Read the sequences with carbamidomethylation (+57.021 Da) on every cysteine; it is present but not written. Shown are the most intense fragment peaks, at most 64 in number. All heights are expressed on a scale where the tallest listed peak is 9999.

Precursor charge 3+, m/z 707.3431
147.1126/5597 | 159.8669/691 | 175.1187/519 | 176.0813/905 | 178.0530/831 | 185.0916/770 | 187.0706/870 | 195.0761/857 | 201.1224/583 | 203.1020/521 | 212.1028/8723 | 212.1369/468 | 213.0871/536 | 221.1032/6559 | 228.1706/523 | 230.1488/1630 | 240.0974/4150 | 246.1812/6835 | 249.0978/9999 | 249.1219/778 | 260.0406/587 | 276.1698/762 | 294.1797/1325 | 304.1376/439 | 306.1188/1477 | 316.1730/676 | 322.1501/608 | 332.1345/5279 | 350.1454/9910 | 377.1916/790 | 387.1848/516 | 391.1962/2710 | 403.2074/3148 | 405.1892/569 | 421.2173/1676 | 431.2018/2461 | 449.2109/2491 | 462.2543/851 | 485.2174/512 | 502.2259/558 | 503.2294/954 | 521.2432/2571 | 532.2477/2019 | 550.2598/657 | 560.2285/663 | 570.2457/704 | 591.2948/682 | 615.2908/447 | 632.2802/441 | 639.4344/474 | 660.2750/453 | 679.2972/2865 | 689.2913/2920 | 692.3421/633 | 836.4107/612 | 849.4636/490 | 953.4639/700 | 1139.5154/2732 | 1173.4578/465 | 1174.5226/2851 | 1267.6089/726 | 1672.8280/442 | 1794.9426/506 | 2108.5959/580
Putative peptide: (pyro)-QHTVTTTTKGENFTETDVK
Est. probability: 99%
Formula: C90H142N24O35
Precursor error: +0.2 ppm
Bonds covered: 12 of 18
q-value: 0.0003
From protein: Major prion protein (PRNP, P04156)
Protein positions: 186-204
Taxon: Homo sapiens
Precursor neutral mass: 2119.007 Da
Residues the ladder does not order: Q1-H2, G10-E11, N12-F13, T16-D17
Identified fragments: 249.10 [b2], 350.15 [b3], 246.18 [y2], 221.10 [a2], 147.11 [y1], 332.13 [b3-H2O], 1139.52 [y10], 449.21 [b4], 431.20 [b4-H2O], 532.25 [b5-H2O], 421.22 [a4], 230.15 [internal TK], 187.07 [internal GE], 462.25 [y4], 249.12 [internal FT], 185.09 [internal TT-H2O], 1267.61 [y11], 953.46 [y8], 591.29 [y5], 550.26 [b5], 692.34 [y6], 836.41 [y15^2], 322.15 [a3], 201.12 [internal TV], 228.17 [y2-H2O], 203.10 [internal TT], 212.14 [internal TK-H2O]

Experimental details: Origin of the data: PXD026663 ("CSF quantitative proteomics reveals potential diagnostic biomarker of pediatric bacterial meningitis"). Sample: Homo sapiens. Recorded for this sample: material: cerebrospinal fluid. The peptides result from digestion with trypsin. MS used: Q Exactive. The peak lists were processed by MaxQuant, which moves fragments of known charge to their 1+ m/z.